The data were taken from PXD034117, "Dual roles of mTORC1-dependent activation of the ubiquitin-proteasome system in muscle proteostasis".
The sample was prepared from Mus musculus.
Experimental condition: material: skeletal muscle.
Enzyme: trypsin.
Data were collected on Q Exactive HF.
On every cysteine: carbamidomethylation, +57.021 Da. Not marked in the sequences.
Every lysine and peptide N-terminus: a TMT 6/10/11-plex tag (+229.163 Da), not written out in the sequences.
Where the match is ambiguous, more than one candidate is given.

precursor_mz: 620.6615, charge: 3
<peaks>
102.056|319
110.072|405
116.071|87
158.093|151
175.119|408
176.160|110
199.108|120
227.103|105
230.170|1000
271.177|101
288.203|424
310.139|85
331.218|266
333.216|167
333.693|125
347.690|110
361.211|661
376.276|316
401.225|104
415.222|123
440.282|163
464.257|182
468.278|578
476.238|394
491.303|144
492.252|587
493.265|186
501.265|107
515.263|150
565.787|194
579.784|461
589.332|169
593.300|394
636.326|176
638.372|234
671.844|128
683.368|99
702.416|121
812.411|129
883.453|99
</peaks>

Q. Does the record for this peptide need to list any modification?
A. Nope.

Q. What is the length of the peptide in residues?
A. 14 amino acid residues.

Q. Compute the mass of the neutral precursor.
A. Taking the proton mass 1.00728 off the m/z and then multiplying by 3 gives 1858.963 Da.

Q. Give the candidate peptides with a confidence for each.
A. QREGEAEELATELR
How sure: 0.99

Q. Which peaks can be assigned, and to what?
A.
  175.119 y1
  288.203 y2
  589.332 y5
  702.416 y6
  415.222 b5++
  515.263 b7++
  579.784 b8++
  636.326 b9++
  671.844 b10++
  158.093 y1-NH3
  271.177 y2-NH3
  501.265 y4-NH3
  683.368 b4-NH3
  812.411 b5-NH3
  883.453 b6-NH3
  102.056 imm(E)
  230.170 tag ion